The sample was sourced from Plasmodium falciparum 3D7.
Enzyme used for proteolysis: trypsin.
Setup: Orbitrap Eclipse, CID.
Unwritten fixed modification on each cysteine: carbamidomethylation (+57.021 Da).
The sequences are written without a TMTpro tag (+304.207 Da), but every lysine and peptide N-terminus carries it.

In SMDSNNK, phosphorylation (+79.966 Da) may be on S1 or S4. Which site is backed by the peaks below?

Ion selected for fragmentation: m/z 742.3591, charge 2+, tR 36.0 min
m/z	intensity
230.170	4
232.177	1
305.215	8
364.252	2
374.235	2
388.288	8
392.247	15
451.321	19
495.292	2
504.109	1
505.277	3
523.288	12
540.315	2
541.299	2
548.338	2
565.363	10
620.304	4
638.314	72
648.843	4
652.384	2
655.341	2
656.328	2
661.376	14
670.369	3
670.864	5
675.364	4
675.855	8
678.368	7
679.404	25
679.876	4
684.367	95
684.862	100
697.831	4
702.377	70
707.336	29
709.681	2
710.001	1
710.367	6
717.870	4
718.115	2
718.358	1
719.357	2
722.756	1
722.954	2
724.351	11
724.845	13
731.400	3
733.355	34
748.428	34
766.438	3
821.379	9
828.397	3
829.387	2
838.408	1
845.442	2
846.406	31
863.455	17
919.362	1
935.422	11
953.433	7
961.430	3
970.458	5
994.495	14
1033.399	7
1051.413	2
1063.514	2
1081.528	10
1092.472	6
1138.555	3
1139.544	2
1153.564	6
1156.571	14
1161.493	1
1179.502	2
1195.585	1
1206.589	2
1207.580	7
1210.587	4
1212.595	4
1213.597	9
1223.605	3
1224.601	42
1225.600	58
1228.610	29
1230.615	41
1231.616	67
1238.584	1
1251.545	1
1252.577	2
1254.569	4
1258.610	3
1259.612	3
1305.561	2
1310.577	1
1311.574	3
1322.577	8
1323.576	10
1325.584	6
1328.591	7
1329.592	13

Fits S4, not S1: b1+ at 392.247, b3+ at 638.314 and y4+ at 846.406. S4 is the site: SMDS(ph)NNK.

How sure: very strong, 99%
Explained peaks: 638.314: b3+, 733.355: precursor-H2O++, 748.428: y4-H3PO4+, 846.406: y4+, 707.336: b4-H3PO4+, 679.404: y3+, 451.321: y1+, 863.455: y5-H3PO4+, 392.247: b1+, 994.495: y6-H3PO4+, 523.288: b2+, 935.422: b6-H3PO4+, 565.363: y2+, 821.379: b5-H3PO4+, 305.215: tag ion, 1033.399: b6+, 1092.472: y6+, 620.304: b3-H2O+, 828.397: y4-H2O+, 961.430: y5+, 505.277: b2-H2O+, 548.338: y2-NH3+, 364.252: a1+, 495.292: a2+, 919.362: b5+